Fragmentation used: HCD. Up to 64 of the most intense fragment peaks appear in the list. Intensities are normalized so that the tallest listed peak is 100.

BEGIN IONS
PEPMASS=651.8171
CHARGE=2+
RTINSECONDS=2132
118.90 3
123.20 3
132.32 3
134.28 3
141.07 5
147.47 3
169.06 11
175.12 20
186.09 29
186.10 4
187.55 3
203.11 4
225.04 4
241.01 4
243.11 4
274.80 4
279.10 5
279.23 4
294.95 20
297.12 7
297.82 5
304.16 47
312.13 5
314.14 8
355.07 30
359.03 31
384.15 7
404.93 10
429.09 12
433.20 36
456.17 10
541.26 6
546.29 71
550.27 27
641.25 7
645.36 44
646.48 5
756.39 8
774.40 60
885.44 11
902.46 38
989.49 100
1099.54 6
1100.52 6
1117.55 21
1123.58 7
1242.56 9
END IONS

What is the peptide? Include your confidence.
ANQSQEVLEER
Estimated confidence: confident, 99%

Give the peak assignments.
b2-NH3 at 169.06, y1 at 175.12, b2 at 186.09, internal NQ at 243.11, b3-NH3 at 297.12, y2 at 304.16, b3 at 314.14, b4-NH3 at 384.15, y3 at 433.20, y4 at 546.29, y9-H2O 2+ at 550.27, b6-NH3 at 641.25, y5 at 645.36, y6-H2O at 756.39, y6 at 774.40, y7 at 902.46, y8 at 989.49, y9-H2O at 1099.54, y9-NH3 at 1100.52, y9 at 1117.55

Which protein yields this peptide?
Spermatogenesis-associated protein 19, mitochondrial (SPATA19, Q7Z5L4), residues 101 to 111.

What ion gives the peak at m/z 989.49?
m/z: 989.49 | Ion: y8 | Description: the last 8 residues (SQEVLEER), charge 1+

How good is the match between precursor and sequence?
Calc. m/z 651.8179, error -1.2 ppm.

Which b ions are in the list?
b2 and b3.